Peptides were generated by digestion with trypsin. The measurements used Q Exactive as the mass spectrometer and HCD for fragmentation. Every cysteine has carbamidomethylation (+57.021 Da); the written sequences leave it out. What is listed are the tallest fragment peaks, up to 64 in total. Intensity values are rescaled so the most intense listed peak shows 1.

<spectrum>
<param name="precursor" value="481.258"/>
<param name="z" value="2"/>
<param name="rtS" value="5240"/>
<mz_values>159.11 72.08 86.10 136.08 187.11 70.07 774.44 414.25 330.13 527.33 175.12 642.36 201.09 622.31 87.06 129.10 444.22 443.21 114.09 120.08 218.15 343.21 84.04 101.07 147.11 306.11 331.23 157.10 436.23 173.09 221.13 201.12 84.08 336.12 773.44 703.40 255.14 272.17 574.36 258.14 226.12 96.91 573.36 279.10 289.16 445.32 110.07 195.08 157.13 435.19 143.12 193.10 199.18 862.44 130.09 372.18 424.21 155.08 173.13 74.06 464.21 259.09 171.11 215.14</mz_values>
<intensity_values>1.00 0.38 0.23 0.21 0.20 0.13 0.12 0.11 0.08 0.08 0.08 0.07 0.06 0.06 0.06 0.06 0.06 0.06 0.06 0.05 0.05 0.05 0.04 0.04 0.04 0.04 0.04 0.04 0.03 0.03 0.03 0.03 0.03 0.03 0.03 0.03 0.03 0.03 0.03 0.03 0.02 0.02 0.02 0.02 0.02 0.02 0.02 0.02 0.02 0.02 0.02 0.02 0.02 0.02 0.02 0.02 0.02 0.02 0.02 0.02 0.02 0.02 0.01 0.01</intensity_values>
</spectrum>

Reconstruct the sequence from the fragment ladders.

Since the precursor at m/z 481.258 has charge 2+, its neutral mass is 960.501 Da.

Reading the y ions from the C-terminus, with water plus a proton (19.018) as the start:
y1 175.12: +156.10 = R
y2 272.17: +97.05 = P
y3 343.21: +71.04 = A
y4 414.25: +71.04 = A
y5 527.33: +113.08 = L/I
y6 642.36: +115.03 = D
y8 862.44: +220.08 = perhaps G + Y (order unknown)
Between the last y ion and the whole peptide (MH+): 99.07 = V

From a start of one proton (1.007), the b ions read from the N-terminal end:
b ion 157.10: +156.09 = perhaps R, or G + V (order unknown)
b ion 435.19: +278.09 = perhaps D + Y, or F + M, or M + M(+15.99) (order unknown)

Between the cleavages of b 157.10 and y 862.44, by the precursor mass: 57.02 = G
Between the cleavages of b 157.10 and y 642.36, by the precursor mass: 163.06 = Y

The assignment is VGYDLAAPR, and calculation gives its mass as 960.503 Da. Note that the steps do not separate L from I.

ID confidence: 0.99
Fragment annotation: y1 175.12 | y2 272.17 | y3 343.21 | y4 414.25 | y5 527.33 | y6 642.36 | y8 862.44 | b2 157.10 | b4 435.19 | y2-NH3 255.14 | a2 129.10 | GYD internal 336.12 | immonium P 70.07 | immonium V 72.08 | immonium L/I 86.10 | immonium Y 136.08
Likely interfering peptide: SVAEEIIAK, charge 2, m/z 480.27; its peaks: y1 147.11 | b2 187.11 | y2 218.15 | b3 258.14 | y3 331.23 | y5 573.36 | y7 773.44